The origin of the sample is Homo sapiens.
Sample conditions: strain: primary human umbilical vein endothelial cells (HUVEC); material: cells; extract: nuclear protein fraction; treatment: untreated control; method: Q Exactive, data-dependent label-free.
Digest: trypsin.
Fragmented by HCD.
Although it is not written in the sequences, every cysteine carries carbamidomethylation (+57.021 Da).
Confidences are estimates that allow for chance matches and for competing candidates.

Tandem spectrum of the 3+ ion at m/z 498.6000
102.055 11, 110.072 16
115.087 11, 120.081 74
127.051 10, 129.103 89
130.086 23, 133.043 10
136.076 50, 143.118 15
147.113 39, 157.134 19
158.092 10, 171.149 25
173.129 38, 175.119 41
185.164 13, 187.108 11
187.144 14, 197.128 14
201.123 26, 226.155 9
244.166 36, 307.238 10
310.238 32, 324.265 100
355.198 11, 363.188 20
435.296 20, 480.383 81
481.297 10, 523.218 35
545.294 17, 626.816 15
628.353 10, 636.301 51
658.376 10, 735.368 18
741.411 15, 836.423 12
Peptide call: KITN(deam)SLTVLCSEK - 99%
Calculated mass: 1492.7807 Da; Explained intensity: 34%; Backbone bonds with an ion: 8 of 12; Protein: Eukaryotic translation initiation factor 3 subunit J (EIF3J, O75822); Protein positions: 198-210; Taxon: Homo sapiens; Neutral mass: 1492.778 Da; Residues whose order the peaks leave open: K1-I2, T3-S5, S11-E12
Peak annotations: immonium E 102.055; y1-H2O 129.103; y1-NH3 130.086; immonium C(cam) 133.043; y1 147.113; y3 363.188; y4 523.218; b5 545.294; y11++ 626.816; y5 636.301; b6 658.376; y6 735.368; b7-H2O 741.411; y7 836.423